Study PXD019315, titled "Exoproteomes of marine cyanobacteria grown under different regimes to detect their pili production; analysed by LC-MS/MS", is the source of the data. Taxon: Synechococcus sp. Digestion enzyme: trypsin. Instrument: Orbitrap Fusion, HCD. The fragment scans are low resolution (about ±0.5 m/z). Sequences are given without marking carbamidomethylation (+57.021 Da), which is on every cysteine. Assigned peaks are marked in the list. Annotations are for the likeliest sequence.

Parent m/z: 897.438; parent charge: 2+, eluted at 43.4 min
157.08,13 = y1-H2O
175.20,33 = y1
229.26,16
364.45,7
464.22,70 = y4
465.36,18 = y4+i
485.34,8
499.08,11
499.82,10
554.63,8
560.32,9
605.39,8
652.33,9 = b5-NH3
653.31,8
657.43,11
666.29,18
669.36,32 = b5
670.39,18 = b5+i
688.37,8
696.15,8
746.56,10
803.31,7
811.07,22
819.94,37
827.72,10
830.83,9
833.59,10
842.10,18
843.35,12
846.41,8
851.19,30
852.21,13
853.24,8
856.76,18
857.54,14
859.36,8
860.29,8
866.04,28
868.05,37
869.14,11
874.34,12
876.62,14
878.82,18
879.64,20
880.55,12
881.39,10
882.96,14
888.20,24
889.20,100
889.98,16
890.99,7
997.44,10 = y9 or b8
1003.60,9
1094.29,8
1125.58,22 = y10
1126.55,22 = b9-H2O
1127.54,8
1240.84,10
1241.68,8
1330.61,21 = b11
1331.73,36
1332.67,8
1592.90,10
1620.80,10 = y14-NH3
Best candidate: RFHLDQEAFADAFAR, probability 0.90
PTMs: none; Formula: C81H116N24O23; Calculated monoisotopic mass: 1792.8645 Da; Share of listed intensity explained: 26%; Cleavages seen: 3 of 14; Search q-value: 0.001; Precursor neutral mass: 1792.861 Da